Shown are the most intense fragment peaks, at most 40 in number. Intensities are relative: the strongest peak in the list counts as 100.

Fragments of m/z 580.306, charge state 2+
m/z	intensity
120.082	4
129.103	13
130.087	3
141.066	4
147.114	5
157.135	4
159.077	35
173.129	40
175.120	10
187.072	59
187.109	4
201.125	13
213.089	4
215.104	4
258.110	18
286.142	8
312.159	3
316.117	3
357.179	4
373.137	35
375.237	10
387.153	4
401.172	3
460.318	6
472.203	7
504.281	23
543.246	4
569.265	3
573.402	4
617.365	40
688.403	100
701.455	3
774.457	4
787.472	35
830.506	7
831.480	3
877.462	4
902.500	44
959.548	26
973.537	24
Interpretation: DAADVAIESIR
Confidence: almost certain
Other candidates: none in contention
Modifications: none
Formula: C48H82N14O19
Calculated mass: 1158.5881 Da
Intensity explained: 82%
Cleavages seen: 8 of 10
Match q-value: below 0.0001
From protein: 1,3-propanediol dehydrogenase (DEACI_0773, A0A8S0VVU0)
Measured neutral mass: 1158.597 Da
Order not shown by the fragments: D1-A2, S9-I10
Annotated peaks: y6 688.403, b2 187.072, y8 902.500, y5 617.365, int(SI-CO) 173.129, b4 373.137, y7 787.472, a2 159.077, y9 973.537, y4 504.281, b3 258.110, int(SI) 201.125, y3 375.237, y1 175.120, int(ADV) 286.142, b5 472.203, int(DV) 215.104, b6 543.246, int(AADV) 357.179, int(DV-CO) 187.109

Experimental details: Material from Acididesulfobacillus acetoxydans was analysed. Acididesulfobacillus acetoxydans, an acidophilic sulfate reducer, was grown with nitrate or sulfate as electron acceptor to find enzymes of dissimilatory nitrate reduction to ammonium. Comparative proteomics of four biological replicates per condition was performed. Recorded for this sample: strain: DSM 29876; material: cells; medium: anoxic basal medium with glycerol and yeast extract; time: mid-exponential phase; treatment: sulfate as electron acceptor (20 mM sulfate). The digestion used trypsin. Fragmentation: HCD; instrument: Orbitrap Exploris 480.